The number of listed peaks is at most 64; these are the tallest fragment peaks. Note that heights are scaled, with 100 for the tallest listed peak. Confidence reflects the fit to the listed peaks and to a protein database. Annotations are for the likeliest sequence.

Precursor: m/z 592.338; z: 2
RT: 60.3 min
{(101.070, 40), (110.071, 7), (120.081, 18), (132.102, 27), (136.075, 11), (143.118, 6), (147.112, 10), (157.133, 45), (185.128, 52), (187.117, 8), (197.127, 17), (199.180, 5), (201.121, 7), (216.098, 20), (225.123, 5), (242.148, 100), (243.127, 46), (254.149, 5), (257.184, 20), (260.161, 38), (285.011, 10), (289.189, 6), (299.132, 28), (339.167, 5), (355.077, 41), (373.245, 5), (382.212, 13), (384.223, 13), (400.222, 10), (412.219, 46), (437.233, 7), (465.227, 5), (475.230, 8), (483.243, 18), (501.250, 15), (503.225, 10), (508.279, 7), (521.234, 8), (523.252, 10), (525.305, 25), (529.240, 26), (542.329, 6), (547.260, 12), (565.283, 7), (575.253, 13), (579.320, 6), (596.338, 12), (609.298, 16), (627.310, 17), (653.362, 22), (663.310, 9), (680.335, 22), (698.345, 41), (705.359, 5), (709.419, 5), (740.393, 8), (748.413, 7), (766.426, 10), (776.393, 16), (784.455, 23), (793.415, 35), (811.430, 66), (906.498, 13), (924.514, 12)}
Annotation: 132.102 -> y1 +L, 260.161 -> y2 +Q, 373.245 -> y3 +L, 784.455 -> y7, 185.128 -> b2 +AL, 400.222 -> b4 +SQ, 698.345 -> b7 +PSN, 811.430 -> b8 +L, 924.514 -> b9 +L, 242.148 -> y2-18, 254.149 -> b3-18, 382.212 -> b4-18, 680.335 -> b7-18, 793.415 -> b8-18, 906.498 -> b9-18, 157.133 -> a2, 299.132 -> int. PSN, 412.219 -> int. PSNL, 525.305 -> int. PSNLL, 653.362 -> int. PSNLLQ, 101.070 -> Q immonium
Call: ALSQPSNLLQL (confident, 99%)
Elemental formula: C52H90N14O17 | Calculated mass: 1182.6608 Da | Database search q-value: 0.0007 | Neutral mass: 1182.661 Da | Specificity: one end was not made by the enzyme

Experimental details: Peptides were produced with trypsin as the protease.